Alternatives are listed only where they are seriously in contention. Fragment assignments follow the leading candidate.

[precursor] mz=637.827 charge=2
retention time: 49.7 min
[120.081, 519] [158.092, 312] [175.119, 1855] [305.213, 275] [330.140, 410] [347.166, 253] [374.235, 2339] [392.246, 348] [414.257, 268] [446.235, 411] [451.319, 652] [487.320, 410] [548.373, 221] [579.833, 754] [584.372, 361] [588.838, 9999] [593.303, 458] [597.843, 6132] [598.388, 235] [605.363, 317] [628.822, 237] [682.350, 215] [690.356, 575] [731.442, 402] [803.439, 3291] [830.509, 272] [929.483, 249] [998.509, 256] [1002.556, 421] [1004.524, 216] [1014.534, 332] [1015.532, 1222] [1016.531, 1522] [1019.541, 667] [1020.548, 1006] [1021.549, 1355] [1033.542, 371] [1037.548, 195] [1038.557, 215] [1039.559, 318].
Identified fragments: 175.119 y1 +R | 347.166 y3 +GD | 446.235 y4 +V | 593.303 y5 +F | 803.439 y7 +PL | 682.350 b3 +(tmtpro)-S(ph)PL | 158.092 y1-NH3 | 330.140 y3-NH3 | 584.372 b3-H3PO4 | 731.442 b4-H3PO4 | 830.509 b5-H3PO4 | 1002.556 b7-H3PO4 | 588.838 precursor-H3PO4++ | 628.822 precursor-H2O++ | 120.081 imm. F | 305.213 intact tag
First choice: (tmtpro)-S(ph)PLFVGDR (secure, 98%)
Modified residues: a TMTpro tag on the N-terminus and phosphorylation on S1
Molecular formula: C48[13C]7H89N12[15N]2O18P
Theoretical neutral mass: 1273.6392 Da
Explained intensity: 49%
Cleavages seen: 5 of 7
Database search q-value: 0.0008
Species: Homo sapiens

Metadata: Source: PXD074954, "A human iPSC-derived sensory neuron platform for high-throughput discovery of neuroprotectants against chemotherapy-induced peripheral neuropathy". Sample origin: Homo sapiens. Sample conditions: run type: fraction series; extract: Fe-NTA phosphopeptide enrichment; fraction: 18. The protease used was trypsin. Fragmentation was carried out by HCD, with Orbitrap Ascend as the instrument.